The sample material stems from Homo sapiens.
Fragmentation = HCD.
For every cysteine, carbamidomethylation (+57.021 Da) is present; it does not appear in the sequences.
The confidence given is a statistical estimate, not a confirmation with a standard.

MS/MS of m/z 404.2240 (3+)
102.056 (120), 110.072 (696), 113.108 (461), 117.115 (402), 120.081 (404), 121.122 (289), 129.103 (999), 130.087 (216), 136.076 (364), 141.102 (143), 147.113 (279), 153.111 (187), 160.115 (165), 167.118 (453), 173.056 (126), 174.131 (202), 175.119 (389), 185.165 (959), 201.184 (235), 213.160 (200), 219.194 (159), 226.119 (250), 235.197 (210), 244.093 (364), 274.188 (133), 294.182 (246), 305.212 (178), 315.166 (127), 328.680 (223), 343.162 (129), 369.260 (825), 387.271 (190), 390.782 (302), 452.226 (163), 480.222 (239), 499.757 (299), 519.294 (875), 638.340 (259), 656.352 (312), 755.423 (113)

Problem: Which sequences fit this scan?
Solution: LVGDAVHPQFK
How sure: very high, 99%
Also possible: none

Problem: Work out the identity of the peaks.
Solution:
110.072 imm H
120.081 imm F
129.103 y_1-18
130.087 y_1-17
147.113 y_1
185.165 a_2
213.160 b_2
244.093 GDA internal
294.182 y_2
328.680 y_5^2
343.162 VGDA internal
499.757 y_9^2
519.294 y_4
656.352 y_5
755.423 y_6

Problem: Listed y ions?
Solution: y1, y2, y4, y5, y6 and y9.

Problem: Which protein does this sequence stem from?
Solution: Isochorismatase domain-containing protein 2 (ISOC2, Q96AB3), residues 168 to 178.